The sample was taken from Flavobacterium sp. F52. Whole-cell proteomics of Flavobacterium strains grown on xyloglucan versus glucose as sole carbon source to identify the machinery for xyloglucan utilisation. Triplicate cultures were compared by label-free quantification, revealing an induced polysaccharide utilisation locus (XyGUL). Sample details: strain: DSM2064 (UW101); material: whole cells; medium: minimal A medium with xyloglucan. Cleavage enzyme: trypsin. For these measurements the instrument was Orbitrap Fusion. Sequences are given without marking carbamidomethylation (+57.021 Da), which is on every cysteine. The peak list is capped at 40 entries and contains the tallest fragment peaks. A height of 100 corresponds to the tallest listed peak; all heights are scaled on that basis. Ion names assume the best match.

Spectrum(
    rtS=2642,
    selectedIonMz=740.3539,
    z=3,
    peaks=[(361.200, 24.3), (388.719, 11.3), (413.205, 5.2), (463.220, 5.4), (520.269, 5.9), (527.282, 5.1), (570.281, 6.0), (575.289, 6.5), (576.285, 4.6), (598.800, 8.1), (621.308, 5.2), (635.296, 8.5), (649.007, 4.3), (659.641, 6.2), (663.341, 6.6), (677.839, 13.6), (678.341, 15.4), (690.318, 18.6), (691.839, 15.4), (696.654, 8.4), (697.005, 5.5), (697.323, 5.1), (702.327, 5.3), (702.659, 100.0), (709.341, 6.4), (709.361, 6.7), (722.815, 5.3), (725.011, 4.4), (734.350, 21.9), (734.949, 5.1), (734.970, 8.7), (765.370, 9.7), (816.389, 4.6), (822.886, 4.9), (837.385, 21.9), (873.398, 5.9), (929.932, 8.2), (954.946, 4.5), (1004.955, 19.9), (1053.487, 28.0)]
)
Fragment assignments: y2 (361.200) | y4 (575.289) | y5 (690.318) | y6 (837.385) | y16^2+ (1004.955) | y17^2+ (1053.487) | y17^3+ (702.659) | b7^2+ (388.719) | b11^2+ (598.800) | b12^2+ (691.839) | b13^2+ (765.370) | b14^2+ (822.886) | b16^2+ (929.932) | p-H2O^3+ (734.350) | int PTDV (413.205) | int PTDVIH (663.341)
Rank 1: IPTDVIHFDTGWFDVDWR 99%
Calculated monoisotopic mass: 2218.0484 Da
Precursor mass error: -3.8 ppm
Share of listed intensity explained: 67%
Bonds covered: 8 of 17
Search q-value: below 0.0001